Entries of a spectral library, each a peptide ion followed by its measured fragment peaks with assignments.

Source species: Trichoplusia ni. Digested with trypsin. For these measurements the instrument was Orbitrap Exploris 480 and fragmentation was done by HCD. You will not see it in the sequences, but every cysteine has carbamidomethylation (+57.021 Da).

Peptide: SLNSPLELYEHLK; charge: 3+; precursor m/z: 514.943
#1 120.081=13%
#2 128.107=3%
#3 129.066=2%
#4 129.102=9% "y1-H2O+"
#5 130.086=5% "y1-NH3+"
#6 136.076=8% "Imm-Y"
#7 143.082=2%
#8 147.113=8% "y1+"
#9 156.077=1%
#10 157.061=5%
#11 157.097=6% "SP-CO internal"
#12 161.092=5%
#13 162.091=3%
#14 167.081=1% "SP-H2O internal"
#15 171.077=1%
#16 173.128=100% "a2+"
#17 174.087=10% "NS-CO internal"
#18 183.149=13% "PL-CO internal"
#19 185.092=5% "SP internal"
#20 189.087=2%
#21 201.123=13% "b2+"
#22 202.082=7% "NS internal"
#23 207.113=33%
#24 211.144=9% "PL internal"
#25 215.139=2% "LE-CO internal"
#26 228.134=2% "LN internal"
#27 235.107=5%
#28 236.132=2%
#29 243.133=3% "LE internal"
#30 251.150=4% "HL internal"
#31 254.113=2%
#32 260.197=6% "y2+"
#33 267.109=2% "EH internal"
#34 280.166=2% "SPL-H2O internal"
#35 281.124=2% "NSP-H2O internal"
#36 282.108=3%
#37 298.176=1% "SPL internal"
#38 299.135=2% "NSP internal"
#39 315.167=2% "b3+"
#40 340.186=8% "PLE internal"
#41 346.708=2%
#42 367.197=2%
#43 380.193=1% "EHL internal"
#44 381.237=2%
#45 395.192=1%
#46 395.234=2%
#47 397.255=11% "y3+"
#48 401.727=1% "y6++"
#49 402.198=2% "b4+"
#50 427.219=2% "SPLE internal"
#51 430.172=5% "YEH internal"
#52 441.722=2%
#53 453.271=2% "PLEL internal"
#54 489.313=4%
#55 499.250=1% "b5+"
#56 508.287=2% "y4-H2O+"
#57 512.649=3%
#58 526.299=8% "y4+"
#59 543.256=5% "LYEH internal"
#60 544.997=5%
#61 545.332=7%
#62 562.310=2% "y9-H2O++"
#63 568.809=1%
#64 571.316=18% "y9++"
#65 595.361=1%
#66 597.321=1%
#67 602.399=6%
#68 614.833=4% "y10++"
#69 628.345=1%
#70 655.890=1%
#71 656.337=3%
#72 662.849=2% "y11-H2O++"
#73 672.300=2%
#74 688.846=2%
#75 689.361=21% "y5+"
#76 692.411=1%
#77 697.852=4%
#78 704.423=2%
#79 704.921=3%
#80 706.859=2%
#81 719.941=6%
#82 731.441=7%
#83 745.378=1% "PLELYE internal"
#84 752.946=2%
#85 757.386=2%
#86 759.961=3%
#87 768.467=18%
#88 785.380=4%
#89 789.462=1%
#90 802.445=17% "y6+"
#91 808.483=2%
#92 816.993=11%
#93 844.523=3%
#94 882.437=3%
#95 898.470=1%
#96 913.478=6% "y7-H2O+"
#97 931.489=27% "y7+"
#98 995.516=3%
#99 1044.571=10% "y8+"
#100 1141.624=14% "y9+"
Probability: 0.99

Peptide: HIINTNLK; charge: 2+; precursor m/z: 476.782
#1 120.081=8%
#2 127.086=10%
#3 127.183=7%
#4 129.102=41% "y1-H2O+"
#5 130.087=23% "y1-NH3+"
#6 136.076=31%
#7 138.066=7%
#8 147.113=37% "y1+"
#9 169.098=8%
#10 173.092=18%
#11 178.134=7%
#12 190.119=14%
#13 216.098=9% "NT internal"
#14 217.082=12%
#15 223.155=100% "a2+"
#16 240.134=11%
#17 244.129=33%
#18 251.150=44% "b2+"
#19 257.506=6%
#20 260.130=7%
#21 260.196=32% "y2+"
#22 261.156=12%
#23 262.004=6%
#24 268.646=9%
#25 287.465=7%
#26 311.173=10% "INT-H2O internal"
#27 329.183=6% "INT internal"
#28 346.224=14% "b3-H2O+"
#29 374.242=6% "y3+"
#30 382.207=9%
#31 395.563=6%
#32 409.690=7%
#33 426.457=7%
#34 426.731=6%
#35 443.228=9% "INTN internal"
#36 453.246=10%
#37 513.407=7%
#38 561.315=7% "b5-H2O+"
#39 569.853=7%
#40 579.327=12% "b5+"
#41 589.329=15% "y5+"
#42 593.305=20%
#43 635.151=7%
#44 665.382=7%
#45 685.385=9% "y6-NH3+"
#46 692.373=7%
#47 693.370=23% "b6+"
#48 702.414=60% "y6+"
#49 747.466=7%
#50 747.546=7%
#51 815.499=21% "y7+"
Probability: 0.99

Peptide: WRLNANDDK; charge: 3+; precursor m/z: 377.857
#1 120.081=7%
#2 129.102=43% "y1-H2O+"
#3 130.065=10%
#4 130.086=24% "y1-NH3+"
#5 132.081=39%
#6 136.076=7%
#7 141.066=2%
#8 142.066=3%
#9 146.714=2%
#10 147.113=34% "y1+"
#11 158.096=5%
#12 159.092=37% "Imm-W"
#13 163.584=8% "b2-NH3++"
#14 169.061=3%
#15 170.060=100%
#16 186.087=3% "NA internal"
#17 197.103=3%
#18 206.129=2%
#19 209.092=3%
#20 214.130=2%
#21 226.119=7%
#22 230.077=3% "ND internal"
#23 242.146=3%
#24 244.129=6% "y2-H2O+"
#25 245.113=4% "y2-NH3+"
#26 254.637=4%
#27 262.140=46% "y2+"
#28 263.149=6%
#29 277.147=11% "b4-NH3++"
#30 284.139=3%
#31 290.157=3%
#32 298.669=2%
#33 323.135=2%
#34 326.160=15% "b2-NH3+"
#35 339.215=2%
#36 343.187=13% "b2+"
#37 347.177=2%
#38 359.155=3% "y3-H2O+"
#39 361.175=2%
#40 366.501=3%
#41 368.686=2%
#42 369.182=4%
#43 369.689=4% "b6-NH3++"
#44 371.202=3%
#45 372.184=2% "prec-NH3+++"
#46 372.514=2%
#47 384.236=7% "RLN internal"
#48 427.280=2%
#49 428.276=4% "a3+"
#50 439.242=6% "b3-NH3+"
#51 455.271=3% "RLNA internal"
#52 456.176=3%
#53 456.215=3%
#54 456.272=6% "b3+"
#55 464.235=2% "y8-H2O++"
#56 464.729=6% "y8-NH3++"
#57 473.201=4% "y4-H2O+"
#58 473.240=19% "y8++"
#59 474.183=7% "y4-NH3+"
#60 478.724=4%
#61 491.209=14% "y4+"
#62 500.743=3%
#63 525.291=3%
#64 542.320=7% "a4+"
#65 545.222=2% "y5-NH3+"
#66 553.289=9% "b4-NH3+"
#67 562.248=7% "y5+"
#68 569.317=5%
#69 570.315=24% "b4+"
#70 596.326=3%
#71 613.359=5% "a5+"
#72 624.324=5% "b5-NH3+"
#73 641.354=5% "b5+"
#74 667.314=9%
#75 676.290=3% "y6+"
#76 684.344=14%
#77 739.349=4%
#78 782.342=4%
#79 799.373=9%
#80 800.364=4%
#81 851.369=2%
#82 854.379=3%
#83 907.320=2%
Probability: 0.99

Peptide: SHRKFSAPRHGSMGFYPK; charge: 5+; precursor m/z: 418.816
#1 120.081=100% "Imm-F"
#2 122.586=3% "y2++"
#3 129.102=17% "y1-H2O+"
#4 130.086=13% "y1-NH3+"
#5 136.076=66% "Imm-Y"
#6 143.081=6%
#7 147.113=21% "y1+"
#8 177.102=8%
#9 225.098=3% "b2+"
#10 226.154=12% "y2-H2O+"
#11 233.129=3% "YP-CO internal"
#12 244.165=64% "y2+"
#13 255.150=3% "b4++"
#14 261.123=3% "YP internal"
#15 277.652=2% "y4++"
#16 283.144=3%
#17 309.174=3%
#18 314.688=3%
#19 316.177=3%
#20 319.680=2% "b5-H2O++"
#21 326.428=9%
#22 326.679=6%
#23 328.686=4% "b5++"
#24 330.931=6%
#25 331.183=5%
#26 333.428=3%
#27 337.683=4%
#28 337.932=5%
#29 338.182=5%
#30 340.861=16%
#31 350.193=9%
#32 371.696=4%
#33 372.200=5% "b6++"
#34 373.872=5%
#35 380.208=4%
#36 380.965=3%
#37 397.551=10%
#38 398.211=3%
#39 398.713=3% "b7-H2O++"
#40 402.220=4% "b10+++"
#41 407.228=22% "y3+"
#42 407.718=7% "b7++"
#43 411.894=9%
#44 415.223=4%
#45 415.623=3%
#46 415.727=7%
#47 415.822=3%
#48 416.026=3%
#49 420.738=3%
#50 421.226=31% "b11+++"
#51 429.228=3%
#52 429.561=3%
#53 432.257=2%
#54 434.901=7%
#55 435.231=17%
#56 440.567=2%
#57 440.905=12%
#58 442.237=6%
#59 444.233=25%
#60 450.237=50% "b12+++"
#61 456.256=6%
#62 458.581=3%
#63 462.914=3%
#64 464.919=3%
#65 468.584=8%
#66 484.586=3%
#67 484.920=4%
#68 486.763=8%
#69 493.917=5% "b13+++"
#70 506.920=5%
#71 507.250=6%
#72 510.789=7%
#73 512.924=19% "b14+++"
#74 513.258=19% "b14+++ iso1"
#75 524.786=39%
#76 534.298=5% "b9++"
#77 535.275=3% "PRHGS internal"
#78 552.617=4%
#79 552.950=6%
#80 554.296=6% "y4+"
#81 560.308=9%
#82 571.283=5%
#83 595.823=6%
#84 611.319=18% "y5+"
#85 631.344=22%
#86 631.838=8%
#87 652.855=3%
#88 660.854=6%
#89 665.848=18% "b12-H2O++"
#90 674.852=22% "b12++"
#91 726.378=3%
#92 740.373=2% "b13++"
#93 742.380=3%
#94 754.887=9%
#95 759.411=4%
#96 759.881=2% "b14-H2O++"
#97 760.382=3% "b14-H2O++ iso1"
#98 768.884=30% "b14++"
#99 769.384=32% "b14++ iso1"
#100 814.427=3% "b7+"
Probability: 0.99

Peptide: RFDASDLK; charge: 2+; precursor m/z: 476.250
#1 120.081=3% "Imm-F"
#2 129.102=28% "y1-H2O+"
#3 130.086=20% "y1-NH3+"
#4 147.113=36% "y1+"
#5 156.077=6%
#6 157.108=2%
#7 159.113=1%
#8 183.113=1%
#9 202.082=1%
#10 203.102=1%
#11 231.097=5%
#12 235.119=2%
#13 242.186=4% "y2-H2O+"
#14 243.170=1% "y2-NH3+"
#15 246.181=5%
#16 247.130=1%
#17 260.197=29% "y2+"
#18 275.125=5%
#19 304.177=1% "b2+"
#20 394.174=2%
#21 402.176=1% "b3-NH3+"
#22 412.184=1%
#23 419.203=10% "b3+"
#24 467.244=2% "prec-H2O++"
#25 467.738=1% "prec-NH3++"
#26 490.241=3% "b4+"
#27 533.293=2% "y5+"
#28 559.262=3% "b5-H2O+"
#29 577.273=4% "b5+"
#30 594.299=2%
#31 603.289=1%
#32 620.315=9%
#33 626.778=1%
#34 674.290=3% "b6-H2O+"
#35 675.273=10% "b6-NH3+"
#36 692.300=100% "b6+"
#37 744.335=1%
#38 777.388=2% "a7+"
#39 805.384=8% "b7+"
#40 822.411=2%
#41 823.399=2%
Probability: 0.99

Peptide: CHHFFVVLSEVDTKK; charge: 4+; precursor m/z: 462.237
#1 120.081=78% "Imm-F"
#2 129.066=8%
#3 129.102=100% "y1-H2O+"
#4 130.086=24% "y1-NH3+"
#5 136.076=9%
#6 143.117=8%
#7 146.267=7%
#8 147.113=24% "y1+"
#9 166.114=7%
#10 171.113=11%
#11 171.149=12% "VV-CO internal"
#12 173.129=16% "LS-CO internal"
#13 183.113=9% "LS-H2O internal"
#14 185.165=23% "VL-CO internal"
#15 189.072=8%
#16 189.087=13% "SE-CO internal"
#17 192.514=7%
#18 199.072=11% "SE-H2O internal"
#19 199.145=12% "VV internal"
#20 199.181=25%
#21 201.124=21% "LS internal"
#22 204.135=10%
#23 213.159=11% "VL internal"
#24 217.082=20% "SE internal"
#25 219.150=9%
#26 223.155=12%
#27 227.175=13%
#28 230.150=27% "TK internal"
#29 242.124=7%
#30 244.093=21%
#31 244.166=11%
#32 251.151=12%
#33 254.479=8%
#34 275.208=16% "y2+"
#35 291.617=8% "b4++"
#36 293.136=8%
#37 298.097=17% "b2+"
#38 327.167=11% "DTK-H2O internal"
#39 336.657=8%
#40 345.175=8% "DTK internal"
#41 351.152=42%
#42 365.150=22% "b5++"
#43 376.255=42% "y3+"
#44 392.560=10%
#45 400.688=21%
#46 401.188=29%
#47 403.714=10% "y7++"
#48 405.745=14%
#49 414.683=58% "b6++"
#50 417.146=10% "b3-H2O+"
#51 418.568=10%
#52 424.917=19%
#53 429.249=11%
#54 432.203=9% "HFF internal"
#55 435.154=36% "b3+"
#56 438.250=14%
#57 438.582=17%
#58 450.186=9%
#59 450.222=20%
#60 452.594=7%
#61 452.927=25%
#62 464.219=28% "b7++"
#63 464.719=29% "b7++ iso1"
#64 486.795=28%
#65 491.282=76% "y4+"
#66 520.760=16% "b8++"
#67 536.332=11%
#68 544.321=9%
#69 555.271=8% "b9-H2O++"
#70 556.699=7%
#71 566.300=12%
#72 566.496=9%
#73 571.850=12%
#74 582.225=30% "b4+"
#75 588.838=12%
#76 590.350=35% "y5+"
#77 610.358=13%
#78 615.573=9%
#79 655.329=7%
#80 656.861=7%
#81 657.365=9%
#82 658.381=8%
#83 690.325=8%
#84 696.390=19%
#85 697.392=46% "y12-H2O++"
#86 701.303=10% "a5+"
#87 719.396=11% "y6+"
#88 729.293=49% "b5+"
#89 788.416=11% "y7-H2O+"
#90 806.428=29% "y7+"
#91 810.475=10%
#92 815.474=9%
#93 816.476=14%
#94 828.363=78% "b6+"
#95 899.435=8% "a7+"
#96 901.547=12%
#97 919.513=19% "y8+"
#98 927.432=30% "b7+"
#99 972.583=13%
#100 1151.274=7%
Probability: 0.99